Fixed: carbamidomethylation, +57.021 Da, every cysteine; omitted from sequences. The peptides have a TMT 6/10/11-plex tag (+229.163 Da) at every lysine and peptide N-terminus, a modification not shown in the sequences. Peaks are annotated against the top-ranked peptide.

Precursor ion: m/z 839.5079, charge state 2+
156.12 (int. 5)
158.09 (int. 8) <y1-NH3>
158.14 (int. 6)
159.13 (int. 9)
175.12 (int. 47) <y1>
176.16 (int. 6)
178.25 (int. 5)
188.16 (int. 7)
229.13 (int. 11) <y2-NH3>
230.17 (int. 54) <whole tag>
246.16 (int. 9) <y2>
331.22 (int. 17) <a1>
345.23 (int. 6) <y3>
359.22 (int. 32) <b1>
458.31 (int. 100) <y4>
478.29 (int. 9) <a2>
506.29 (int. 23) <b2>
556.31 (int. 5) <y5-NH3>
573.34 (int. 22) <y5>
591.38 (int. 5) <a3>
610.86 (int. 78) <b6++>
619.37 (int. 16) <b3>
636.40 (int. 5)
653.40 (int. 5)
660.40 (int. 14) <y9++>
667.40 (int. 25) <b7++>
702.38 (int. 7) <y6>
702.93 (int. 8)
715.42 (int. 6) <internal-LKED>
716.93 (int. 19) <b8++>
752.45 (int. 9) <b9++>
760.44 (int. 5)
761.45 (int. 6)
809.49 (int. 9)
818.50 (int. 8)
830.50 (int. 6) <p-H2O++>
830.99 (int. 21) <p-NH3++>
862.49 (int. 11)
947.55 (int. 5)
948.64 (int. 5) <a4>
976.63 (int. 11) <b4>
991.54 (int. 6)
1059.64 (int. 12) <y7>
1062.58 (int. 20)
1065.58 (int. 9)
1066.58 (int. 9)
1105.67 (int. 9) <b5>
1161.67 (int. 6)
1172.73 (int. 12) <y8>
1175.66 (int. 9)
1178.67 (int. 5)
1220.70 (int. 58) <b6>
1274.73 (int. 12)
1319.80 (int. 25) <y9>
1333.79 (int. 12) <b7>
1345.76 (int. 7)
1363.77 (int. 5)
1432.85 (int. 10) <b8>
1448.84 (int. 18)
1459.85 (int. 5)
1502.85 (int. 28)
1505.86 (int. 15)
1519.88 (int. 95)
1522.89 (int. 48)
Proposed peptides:
1. EFLKEDLVAR | 99%
Modified residues: only the fixed ones | Chemical formula: C71[13C]8H130N16[15N]2O21 | Calculated mass: 1676.9867 Da | Matched intensity: 64% | Bond coverage: 9 of 9 | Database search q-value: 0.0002 | Source protein: CO-methylating acetyl-CoA synthase (Dhaf_2797, B8FXA2) | Neutral mass: 1677.001 Da | Order not shown by the fragments: none

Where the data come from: Species of origin: Desulfitobacterium hafniense DCB-2. The sample: strain: DCB-2; material: cells; extract: OFF-Gel peptide fraction; fraction: 02. Proteolysis: trypsin. Instrument: Orbitrap Fusion Lumos (fragmentation by HCD).